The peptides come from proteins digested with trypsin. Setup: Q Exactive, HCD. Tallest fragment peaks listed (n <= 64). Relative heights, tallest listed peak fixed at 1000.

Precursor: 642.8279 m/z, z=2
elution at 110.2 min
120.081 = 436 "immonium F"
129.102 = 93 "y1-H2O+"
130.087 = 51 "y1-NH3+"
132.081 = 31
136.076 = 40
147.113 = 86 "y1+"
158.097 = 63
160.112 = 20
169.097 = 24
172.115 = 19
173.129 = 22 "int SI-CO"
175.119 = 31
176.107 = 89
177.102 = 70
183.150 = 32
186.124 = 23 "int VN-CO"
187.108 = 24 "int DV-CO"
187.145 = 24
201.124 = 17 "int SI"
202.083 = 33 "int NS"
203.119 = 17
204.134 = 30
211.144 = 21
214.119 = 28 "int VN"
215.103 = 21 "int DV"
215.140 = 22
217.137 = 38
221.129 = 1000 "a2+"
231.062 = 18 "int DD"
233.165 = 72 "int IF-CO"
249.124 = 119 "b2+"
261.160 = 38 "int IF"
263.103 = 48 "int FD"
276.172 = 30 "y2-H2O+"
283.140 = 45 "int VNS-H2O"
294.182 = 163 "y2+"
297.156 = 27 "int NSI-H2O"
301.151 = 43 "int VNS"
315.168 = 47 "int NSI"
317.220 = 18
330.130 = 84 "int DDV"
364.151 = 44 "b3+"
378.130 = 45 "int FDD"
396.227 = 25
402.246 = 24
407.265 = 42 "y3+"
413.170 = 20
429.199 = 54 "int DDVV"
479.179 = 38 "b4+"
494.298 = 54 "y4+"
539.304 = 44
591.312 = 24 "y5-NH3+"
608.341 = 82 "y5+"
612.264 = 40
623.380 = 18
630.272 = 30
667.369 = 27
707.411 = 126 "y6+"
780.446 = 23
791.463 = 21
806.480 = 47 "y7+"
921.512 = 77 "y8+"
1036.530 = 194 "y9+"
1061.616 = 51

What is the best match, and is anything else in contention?
TFDDVVNSIFK (confidence 99%)